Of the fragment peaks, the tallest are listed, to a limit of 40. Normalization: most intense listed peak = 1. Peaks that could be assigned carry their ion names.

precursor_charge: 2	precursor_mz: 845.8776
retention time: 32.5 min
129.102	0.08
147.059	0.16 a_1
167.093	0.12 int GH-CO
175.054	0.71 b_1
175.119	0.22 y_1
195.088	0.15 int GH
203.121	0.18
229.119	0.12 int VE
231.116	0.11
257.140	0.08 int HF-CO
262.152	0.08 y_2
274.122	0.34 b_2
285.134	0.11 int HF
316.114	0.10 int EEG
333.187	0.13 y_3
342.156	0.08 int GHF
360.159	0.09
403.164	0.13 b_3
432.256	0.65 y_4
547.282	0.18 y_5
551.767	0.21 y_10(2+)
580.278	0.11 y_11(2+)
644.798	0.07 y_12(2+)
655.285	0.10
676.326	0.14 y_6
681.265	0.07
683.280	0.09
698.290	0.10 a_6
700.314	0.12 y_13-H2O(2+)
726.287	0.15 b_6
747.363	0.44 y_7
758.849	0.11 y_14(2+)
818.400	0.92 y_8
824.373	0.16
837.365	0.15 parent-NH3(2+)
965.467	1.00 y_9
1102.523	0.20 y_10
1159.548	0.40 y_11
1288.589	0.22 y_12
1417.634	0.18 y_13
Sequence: [Carbamyl]-MVEEGHFAAEDVASR
Estimated confidence: 0.99
Modifications: carbamylation on the N-terminus | Calculated mass: 1689.7417 Da | Precursor mass error: -0.6 ppm | Share of listed intensity explained: 90% | Bond coverage: 14 of 14 | Organism: Homo sapiens | Measured neutral mass: 1689.741 Da

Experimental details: Sampled organism(s): Homo sapiens. Sample conditions: material: lung tissue; clinical group: adjacent non-tumor lung; method: label-free LC-MS/MS, Q Exactive, basic reversed-phase fractionation; fraction: bRPLC fraction 01. Digestion of the proteins employed trypsin. Ion dissociation was performed by HCD.